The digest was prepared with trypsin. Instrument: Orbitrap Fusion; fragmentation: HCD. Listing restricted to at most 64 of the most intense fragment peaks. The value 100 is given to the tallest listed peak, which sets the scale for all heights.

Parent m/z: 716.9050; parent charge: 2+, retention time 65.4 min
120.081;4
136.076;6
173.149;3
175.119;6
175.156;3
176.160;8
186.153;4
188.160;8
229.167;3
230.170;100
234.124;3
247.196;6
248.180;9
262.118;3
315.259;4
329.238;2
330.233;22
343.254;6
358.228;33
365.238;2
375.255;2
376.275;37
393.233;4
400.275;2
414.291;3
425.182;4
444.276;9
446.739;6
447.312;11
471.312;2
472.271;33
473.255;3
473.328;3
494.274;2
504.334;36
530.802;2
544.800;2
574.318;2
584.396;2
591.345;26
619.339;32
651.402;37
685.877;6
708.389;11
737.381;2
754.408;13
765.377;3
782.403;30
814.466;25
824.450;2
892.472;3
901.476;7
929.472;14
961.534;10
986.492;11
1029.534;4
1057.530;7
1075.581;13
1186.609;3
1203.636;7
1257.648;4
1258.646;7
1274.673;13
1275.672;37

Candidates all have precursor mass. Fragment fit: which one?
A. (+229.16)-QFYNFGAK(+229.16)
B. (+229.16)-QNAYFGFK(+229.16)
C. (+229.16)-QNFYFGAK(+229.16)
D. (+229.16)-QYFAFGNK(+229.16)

C, peptide (+229.16)-QNFYFGAK(+229.16). Matched fragment ions of the b and y series: 10 for A, 6 for B, 14 for C and 4 for D.

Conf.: 99%
Matched peaks: 120.081 = imm(F), 136.076 = imm(Y), 230.170 = cleaved tag, 234.124 = int. NF-CO, 262.118 = int. NF, 330.233 = a1, 358.228 = b1, 376.275 = y1, 425.182 = int. NFY, 444.276 = a2, 447.312 = y2, 472.271 = b2, 504.334 = y3, 591.345 = a3, 619.339 = b3, 651.402 = y4, 708.389 = p-NH3++, 754.408 = a4, 765.377 = b4-NH3, 782.403 = b4, 814.466 = y5, 901.476 = a5, 929.472 = b5, 961.534 = y6, 986.492 = b6, 1029.534 = a7, 1057.530 = b7, 1075.581 = y7